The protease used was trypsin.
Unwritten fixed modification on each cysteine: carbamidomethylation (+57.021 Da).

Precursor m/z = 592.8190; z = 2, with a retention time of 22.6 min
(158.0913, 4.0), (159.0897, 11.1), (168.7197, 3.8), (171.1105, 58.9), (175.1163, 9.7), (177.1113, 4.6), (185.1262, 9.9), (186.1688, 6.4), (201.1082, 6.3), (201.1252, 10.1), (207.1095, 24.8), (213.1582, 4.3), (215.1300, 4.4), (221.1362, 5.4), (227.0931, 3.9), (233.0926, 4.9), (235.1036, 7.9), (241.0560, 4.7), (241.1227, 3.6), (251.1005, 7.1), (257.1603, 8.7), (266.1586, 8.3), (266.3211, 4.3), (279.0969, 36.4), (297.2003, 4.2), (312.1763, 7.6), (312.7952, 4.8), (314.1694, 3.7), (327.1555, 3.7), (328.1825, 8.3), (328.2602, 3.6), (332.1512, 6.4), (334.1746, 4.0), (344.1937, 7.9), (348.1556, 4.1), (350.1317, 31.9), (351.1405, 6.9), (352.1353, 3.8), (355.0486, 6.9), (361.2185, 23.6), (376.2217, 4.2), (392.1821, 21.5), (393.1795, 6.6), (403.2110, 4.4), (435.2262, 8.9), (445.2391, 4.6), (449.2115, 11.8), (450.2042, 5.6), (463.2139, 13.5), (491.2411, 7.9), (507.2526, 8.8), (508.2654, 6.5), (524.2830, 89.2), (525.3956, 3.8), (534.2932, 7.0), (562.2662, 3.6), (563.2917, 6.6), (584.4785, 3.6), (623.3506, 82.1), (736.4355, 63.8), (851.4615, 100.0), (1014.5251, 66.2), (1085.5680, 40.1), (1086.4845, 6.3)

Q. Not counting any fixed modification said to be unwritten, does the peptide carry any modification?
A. Nope.

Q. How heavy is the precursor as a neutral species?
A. The m/z less the proton mass (1.00728), all multiplied by 2, is 1183.623 Da.

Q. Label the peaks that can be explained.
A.
y1-NH3	158.0913
b2	171.1105
y1	175.1163
internal-LV	213.1582
internal-YS-H2O	233.0926
internal-YS	251.1005
y2-NH3	257.1603
internal-YD	279.0969
y5²⁺	312.1763
b3	334.1746
y3-NH3	344.1937
internal-AYD	350.1317
y3	361.2185
internal-LVY	376.2217
internal-YDL	392.1821
b4	449.2115
y4-NH3	507.2526
y4	524.2830
y5	623.3506
y6	736.4355
y7	851.4615
y8	1014.5251
y9	1085.5680

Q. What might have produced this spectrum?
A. VAYDLVYSVR
Reliability: confident

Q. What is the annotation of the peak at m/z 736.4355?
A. m/z 736.4355 represents y6, namely the last 6 residues (LVYSVR), charge 1+.

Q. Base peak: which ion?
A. m/z: 851.4615 | Ion: y7 | Description: the last 7 residues (DLVYSVR), charge 1+